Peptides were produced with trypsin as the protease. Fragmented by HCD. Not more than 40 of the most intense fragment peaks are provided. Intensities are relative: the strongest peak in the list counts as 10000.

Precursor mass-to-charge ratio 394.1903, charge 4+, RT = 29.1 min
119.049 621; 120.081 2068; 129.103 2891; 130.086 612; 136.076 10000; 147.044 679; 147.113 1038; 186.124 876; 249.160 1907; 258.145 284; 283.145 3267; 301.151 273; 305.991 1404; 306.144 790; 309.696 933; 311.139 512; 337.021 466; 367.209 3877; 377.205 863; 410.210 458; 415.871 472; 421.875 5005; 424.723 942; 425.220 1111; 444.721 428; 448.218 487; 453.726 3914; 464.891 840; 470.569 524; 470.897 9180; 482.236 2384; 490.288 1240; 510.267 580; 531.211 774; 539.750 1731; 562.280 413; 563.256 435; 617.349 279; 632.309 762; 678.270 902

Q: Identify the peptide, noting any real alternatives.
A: YFGKN(deam)DDDKLTEK
Probability correct: 0.99

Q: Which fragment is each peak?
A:
ion	m/z
y1	147.113
y3	377.205
y4	490.288
y5^2	309.696
y6^2	367.209
y7^2	424.723
y8^2	482.236
y9^2	539.750
y11^2	632.309
y11^3	421.875
y12^3	470.897
b2	311.139
b5^2	306.144
y1-H2O	129.103
y1-NH3	130.086
y2-H2O	258.145
a2	283.145
GK internal	186.124
GKN(deam) internal	301.151
FGKN(deam) internal	448.218
imm F	120.081
imm Y	136.076

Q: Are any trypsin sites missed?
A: Yes, 2; the enzyme did not cut after K4 and K9.

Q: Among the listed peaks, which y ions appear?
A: y1, y3, y4, y5, y6, y7, y8, y9, y11 and y12.

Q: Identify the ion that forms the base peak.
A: m/z 136.076 is imm Y: the immonium ion of tyrosine.

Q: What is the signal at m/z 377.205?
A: At m/z 377.205 the ion is y3, which denotes the last 3 residues (TEK), charge 1+.